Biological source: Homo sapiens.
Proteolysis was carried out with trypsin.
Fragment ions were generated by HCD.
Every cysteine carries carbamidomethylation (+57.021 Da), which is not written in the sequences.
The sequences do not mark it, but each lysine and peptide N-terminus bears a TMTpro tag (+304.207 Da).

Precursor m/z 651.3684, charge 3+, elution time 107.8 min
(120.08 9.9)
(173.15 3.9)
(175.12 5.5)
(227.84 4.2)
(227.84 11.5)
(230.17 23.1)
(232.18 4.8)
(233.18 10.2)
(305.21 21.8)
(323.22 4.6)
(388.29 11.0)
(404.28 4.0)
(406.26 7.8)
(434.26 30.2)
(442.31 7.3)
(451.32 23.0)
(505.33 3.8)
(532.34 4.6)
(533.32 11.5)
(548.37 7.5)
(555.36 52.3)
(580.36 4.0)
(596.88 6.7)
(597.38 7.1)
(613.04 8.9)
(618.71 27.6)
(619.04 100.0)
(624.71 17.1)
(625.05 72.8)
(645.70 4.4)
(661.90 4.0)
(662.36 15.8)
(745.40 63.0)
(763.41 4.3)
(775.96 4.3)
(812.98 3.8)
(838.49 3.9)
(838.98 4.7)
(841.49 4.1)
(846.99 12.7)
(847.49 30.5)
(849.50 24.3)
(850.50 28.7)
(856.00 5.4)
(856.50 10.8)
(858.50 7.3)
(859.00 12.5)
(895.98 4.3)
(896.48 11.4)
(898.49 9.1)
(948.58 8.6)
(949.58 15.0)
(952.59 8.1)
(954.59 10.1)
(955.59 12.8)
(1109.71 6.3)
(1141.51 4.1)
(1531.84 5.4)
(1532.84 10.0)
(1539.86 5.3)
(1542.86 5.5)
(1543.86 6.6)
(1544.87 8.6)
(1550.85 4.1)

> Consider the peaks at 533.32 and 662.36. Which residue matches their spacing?
Delta = 129.04; match: glutamate (E) (residue mass 129.04).

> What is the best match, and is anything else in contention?
EVET[Phospho]PEKK
Probability correct: 0.99

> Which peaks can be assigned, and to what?
mz,ion
305.21,whole tag
406.26,a1
434.26,b1
442.31,y2 2+
451.32,y1
505.33,a2
533.32,b2
555.36,y4 2+
596.88,y5-H3PO4 2+
597.38,y5-H3PO4 2+ M+1
618.71,p-H3PO4 3+
645.70,p-NH3 3+
662.36,b3
745.40,b4-H3PO4
1109.71,y4

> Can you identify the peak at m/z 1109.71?
m/z 1109.71 is labelled y4, which refers to the last 4 residues (PEKK), charge 1+.

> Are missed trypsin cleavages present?
The chain stayed uncut after K7, which makes 1.